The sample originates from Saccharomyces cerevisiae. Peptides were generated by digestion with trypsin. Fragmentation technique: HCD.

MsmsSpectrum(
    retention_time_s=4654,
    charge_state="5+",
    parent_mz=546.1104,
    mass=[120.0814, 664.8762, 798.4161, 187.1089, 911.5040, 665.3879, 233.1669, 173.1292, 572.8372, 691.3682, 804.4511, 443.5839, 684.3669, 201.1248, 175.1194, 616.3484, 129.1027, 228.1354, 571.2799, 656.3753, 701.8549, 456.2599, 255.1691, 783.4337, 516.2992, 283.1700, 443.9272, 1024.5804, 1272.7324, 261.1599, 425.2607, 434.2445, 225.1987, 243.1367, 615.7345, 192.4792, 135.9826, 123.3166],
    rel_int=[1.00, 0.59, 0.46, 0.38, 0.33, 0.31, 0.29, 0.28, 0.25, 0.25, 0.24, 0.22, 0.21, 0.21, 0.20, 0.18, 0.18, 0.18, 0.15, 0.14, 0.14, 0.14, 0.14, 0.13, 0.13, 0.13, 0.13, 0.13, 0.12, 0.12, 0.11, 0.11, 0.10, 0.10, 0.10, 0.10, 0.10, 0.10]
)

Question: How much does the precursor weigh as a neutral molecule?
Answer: The value is 2725.516 Da, the product of (m/z − 1.00728) and 5.

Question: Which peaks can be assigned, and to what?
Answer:
immonium F	120.0814
a2	173.1292
y1	175.1194
b2	201.1248
int NI	228.1354
int LF-CO	233.1669
int LE	243.1367
int LF	261.1599
y3	425.2607
y11 3+	443.5839
b8 2+	456.2599
y8 2+	516.2992
y9 2+	572.8372
y10 2+	616.3484
a6	656.3753
y11 2+	664.8762
b6	684.3669
y5	691.3682
b14-NH3 2+	783.4337
b7	798.4161
y6	804.4511
b8	911.5040
b9	1024.5804

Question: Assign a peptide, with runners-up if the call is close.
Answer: SLRPETNILFLNPSLNLLEHLHR
How sure: 99%
Alternative assignments: none in contention